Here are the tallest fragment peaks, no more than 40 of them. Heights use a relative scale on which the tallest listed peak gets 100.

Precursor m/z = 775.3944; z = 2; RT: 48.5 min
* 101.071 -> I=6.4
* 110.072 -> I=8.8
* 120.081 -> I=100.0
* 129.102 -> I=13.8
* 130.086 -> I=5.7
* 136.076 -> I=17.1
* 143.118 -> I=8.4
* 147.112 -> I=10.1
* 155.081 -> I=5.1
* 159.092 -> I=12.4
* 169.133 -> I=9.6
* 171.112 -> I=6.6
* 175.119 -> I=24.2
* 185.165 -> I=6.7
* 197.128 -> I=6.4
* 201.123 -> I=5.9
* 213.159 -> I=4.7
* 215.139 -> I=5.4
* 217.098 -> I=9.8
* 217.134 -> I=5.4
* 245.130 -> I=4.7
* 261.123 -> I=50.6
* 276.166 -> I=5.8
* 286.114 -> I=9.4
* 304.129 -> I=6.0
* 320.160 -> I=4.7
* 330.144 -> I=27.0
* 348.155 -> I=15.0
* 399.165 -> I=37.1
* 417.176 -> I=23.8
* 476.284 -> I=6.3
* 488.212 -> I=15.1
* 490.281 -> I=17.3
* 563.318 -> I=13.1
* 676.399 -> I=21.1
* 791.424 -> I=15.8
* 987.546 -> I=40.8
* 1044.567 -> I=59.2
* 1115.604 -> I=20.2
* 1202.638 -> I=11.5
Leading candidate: [Acetyl]-AFSSAGPVDISSLTR, probability 99%
Calculated mass: 1548.7784 Da
Mass error: -2.7 ppm
Intensity explained: 72%
Bond coverage: 11 of 14
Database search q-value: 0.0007
Protein match: phosphoglycerate mutase (2,3-diphosphoglycerate-dependent) (PCOR1329_LOCUS76155, A0ABN9XF13)
Protein positions: 2-16
Residues the ladder does not order: A1-F2, P7-V8, S12-L13
Labelled peaks: y1 (175.119), y2 (276.166), y4 (476.284), y5 (563.318), y6 (676.399), y7 (791.424), y9 (987.546), y10 (1044.567), y11 (1115.604), y12 (1202.638), b2 (261.123), b3 (348.155), b3-H2O (330.144), b4-H2O (417.176), b5-H2O (488.212), a3 (320.160), int(GP) (155.081), int(PV-CO) (169.133), int(PV) (197.128), int(IS) (201.123), int(LT) (215.139), imm F (120.081)

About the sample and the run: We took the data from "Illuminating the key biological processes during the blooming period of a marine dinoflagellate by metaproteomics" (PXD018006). The sample derives from Prorocentrum donghaiense. Sample conditions: material: cells (field phytoplankton); setting: coastal sea, dinoflagellate bloom area; extract: tryptic peptides, high-pH reversed-phase fraction. Cleavage enzyme: trypsin. The mass spectrometer used was Q Exactive HF, with HCD as the fragmentation method.